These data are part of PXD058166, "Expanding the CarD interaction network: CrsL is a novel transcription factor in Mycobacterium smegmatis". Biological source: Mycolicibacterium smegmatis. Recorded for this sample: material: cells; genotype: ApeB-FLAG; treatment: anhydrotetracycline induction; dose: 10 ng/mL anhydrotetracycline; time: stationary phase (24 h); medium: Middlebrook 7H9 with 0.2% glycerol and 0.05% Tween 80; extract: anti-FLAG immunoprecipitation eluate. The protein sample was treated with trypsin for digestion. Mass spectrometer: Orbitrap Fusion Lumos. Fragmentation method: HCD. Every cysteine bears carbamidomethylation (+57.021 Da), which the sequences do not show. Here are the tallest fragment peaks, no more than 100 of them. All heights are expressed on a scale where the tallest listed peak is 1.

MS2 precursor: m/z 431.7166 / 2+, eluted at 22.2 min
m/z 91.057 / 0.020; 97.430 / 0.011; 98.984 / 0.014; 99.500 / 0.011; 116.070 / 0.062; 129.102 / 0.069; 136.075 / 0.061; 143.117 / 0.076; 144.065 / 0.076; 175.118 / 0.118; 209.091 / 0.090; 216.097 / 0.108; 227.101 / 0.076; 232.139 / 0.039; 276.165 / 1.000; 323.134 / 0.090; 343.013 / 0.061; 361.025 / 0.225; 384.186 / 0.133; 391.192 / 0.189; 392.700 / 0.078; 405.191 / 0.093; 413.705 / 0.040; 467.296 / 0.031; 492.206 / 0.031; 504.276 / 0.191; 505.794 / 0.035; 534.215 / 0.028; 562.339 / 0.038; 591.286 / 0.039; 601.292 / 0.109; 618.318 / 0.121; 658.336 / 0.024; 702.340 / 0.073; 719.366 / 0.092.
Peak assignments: 175.118 (y(1) +R), 276.165 (y(2) +T), 391.192 (y(3) +D), 504.276 (y(4) +L), 618.318 (y(5) +N), 719.366 (y(6) +T), 144.065 (b(1) +(ac)-T), 601.292 (y(5)-NH3), 702.340 (y(6)-NH3), 227.101 (b(2)-H2O), 116.070 (a(1)), 216.097 (int(TN))
Peptide call: (ac)-TTNLDTR (0.99)
Mods: acetylation on the N-terminus
Elemental formula: C34H59N11O15
Theoretical neutral mass: 861.4192 Da
Backbone bonds with an ion: 6 of 6
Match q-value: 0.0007
Source protein: Integral membrane protein (MSMEG_4292, A0R081)
Residues: 2-8
Taxon: Mycolicibacterium smegmatis
Measured neutral mass: 861.419 Da